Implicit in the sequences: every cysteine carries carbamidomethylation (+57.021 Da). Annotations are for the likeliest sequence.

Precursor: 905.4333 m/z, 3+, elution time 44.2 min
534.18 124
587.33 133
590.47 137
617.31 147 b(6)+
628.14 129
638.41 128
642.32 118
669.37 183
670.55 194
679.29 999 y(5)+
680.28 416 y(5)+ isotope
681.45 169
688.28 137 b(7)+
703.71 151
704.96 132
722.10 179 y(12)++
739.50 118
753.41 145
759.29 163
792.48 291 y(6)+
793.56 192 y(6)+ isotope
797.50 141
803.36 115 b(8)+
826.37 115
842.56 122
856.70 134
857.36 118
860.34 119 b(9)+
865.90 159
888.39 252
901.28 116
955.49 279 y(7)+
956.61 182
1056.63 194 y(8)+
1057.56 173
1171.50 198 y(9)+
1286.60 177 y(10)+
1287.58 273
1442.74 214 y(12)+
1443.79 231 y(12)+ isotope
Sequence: TSEDALADGVLSIGVDDTYLPMEFR
Probability: 0.90
Elemental formula: C118H184N28O43S
Explained intensity: 51%
Cleavages seen: 11 of 24
Measured neutral mass: 2713.278 Da
Order taken from the database: T1-L6, V10-I13, G14-V15, P21-R25

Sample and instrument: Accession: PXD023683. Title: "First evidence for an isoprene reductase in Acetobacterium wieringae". Sample conditions: organism: enrichment culture (Acetobacterium wieringae and Comamonas sp.); material: cells; medium: H2/bicarbonate minimal medium; treatment: isoprene; time: 10 days. Proteins were cut into peptides with trypsin. Setup: Orbitrap Fusion Lumos, HCD. Fragments were measured at unit resolution, so match them within 0.5 m/z.